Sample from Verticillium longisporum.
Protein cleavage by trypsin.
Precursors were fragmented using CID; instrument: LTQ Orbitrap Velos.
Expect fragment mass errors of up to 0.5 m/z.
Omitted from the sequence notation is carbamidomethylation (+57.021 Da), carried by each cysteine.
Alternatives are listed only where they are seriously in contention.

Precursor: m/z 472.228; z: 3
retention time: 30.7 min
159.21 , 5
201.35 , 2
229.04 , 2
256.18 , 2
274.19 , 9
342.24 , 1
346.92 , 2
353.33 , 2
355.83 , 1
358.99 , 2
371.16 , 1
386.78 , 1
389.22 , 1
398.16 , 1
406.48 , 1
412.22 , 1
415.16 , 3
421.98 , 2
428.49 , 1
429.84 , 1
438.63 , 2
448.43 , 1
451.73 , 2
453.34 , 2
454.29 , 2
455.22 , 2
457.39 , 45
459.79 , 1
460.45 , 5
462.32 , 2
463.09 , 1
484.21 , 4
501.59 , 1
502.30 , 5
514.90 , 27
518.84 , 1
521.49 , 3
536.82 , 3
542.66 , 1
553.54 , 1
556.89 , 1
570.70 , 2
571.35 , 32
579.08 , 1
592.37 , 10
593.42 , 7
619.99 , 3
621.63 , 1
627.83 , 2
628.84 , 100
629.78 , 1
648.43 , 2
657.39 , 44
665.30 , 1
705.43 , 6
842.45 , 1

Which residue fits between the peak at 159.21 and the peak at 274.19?
Difference 114.98, in line with aspartate (D) (residue mass 115.03).

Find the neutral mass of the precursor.
M = (m/z − 1.00728) × 3 = 1413.662 Da.

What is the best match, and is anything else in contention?
TGDLDAHIAW(+31.99)QR (highly likely, 90%)

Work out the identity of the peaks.
b2 159.21
b3 274.19
b7-H2O++ 346.92
y7++ 457.39
b5-H2O 484.21
b5 502.30
y8++ 514.90
y9++ 571.35
y4 592.37
y10-H2O++ 619.99
y10++ 628.84
y11++ 657.39
y5 705.43

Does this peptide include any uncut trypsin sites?
No missed cleavages.

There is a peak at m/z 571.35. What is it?
The annotation at m/z 571.35 is y9++, which stands for the last 9 residues (LDAHIAWQR), charge 2+.

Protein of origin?
Extracellular serine-rich protein (BN1708_003837, A0A0G4LRH9), residues 434 to 445; number of other genes with the same peptide: 5.